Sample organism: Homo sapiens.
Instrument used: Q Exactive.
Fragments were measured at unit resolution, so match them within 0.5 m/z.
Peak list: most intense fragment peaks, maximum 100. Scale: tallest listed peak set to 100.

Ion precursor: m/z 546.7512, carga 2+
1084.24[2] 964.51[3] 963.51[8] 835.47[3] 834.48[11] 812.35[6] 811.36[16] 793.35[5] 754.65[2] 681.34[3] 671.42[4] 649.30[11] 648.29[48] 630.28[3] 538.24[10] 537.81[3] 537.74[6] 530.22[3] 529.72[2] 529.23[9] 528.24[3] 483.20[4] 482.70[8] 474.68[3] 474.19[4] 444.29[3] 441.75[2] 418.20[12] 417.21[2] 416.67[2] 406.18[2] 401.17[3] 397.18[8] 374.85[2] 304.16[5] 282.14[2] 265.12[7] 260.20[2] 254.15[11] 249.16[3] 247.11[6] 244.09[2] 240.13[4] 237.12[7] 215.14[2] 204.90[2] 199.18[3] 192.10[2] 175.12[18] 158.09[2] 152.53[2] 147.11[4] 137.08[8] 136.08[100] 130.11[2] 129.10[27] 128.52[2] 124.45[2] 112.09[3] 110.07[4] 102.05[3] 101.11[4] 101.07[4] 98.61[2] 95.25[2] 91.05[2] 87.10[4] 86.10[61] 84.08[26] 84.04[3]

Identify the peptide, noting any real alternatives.
(ac)-SEWTNQGTK [probable, 95%]

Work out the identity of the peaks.
129.10 (y1-H2O); 147.11 (y1); 417.21 (a3); 418.20 (y7²⁺); 482.70 (y8²⁺); 528.24 (b4-H2O); 529.23 (y5-H2O or b4-NH3); 630.28 (y6-H2O); 648.29 (y6); 649.30 (y6 iso1); 834.48 (y7); 835.47 (y7 iso1); 963.51 (y8); 964.51 (y8 iso1)

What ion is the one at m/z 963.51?
The ion y8 gives the peak at m/z 963.51; it corresponds to the last 8 residues (EWTNQGTK), charge 1+.

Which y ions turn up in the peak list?
y1, y6, y7 and y8.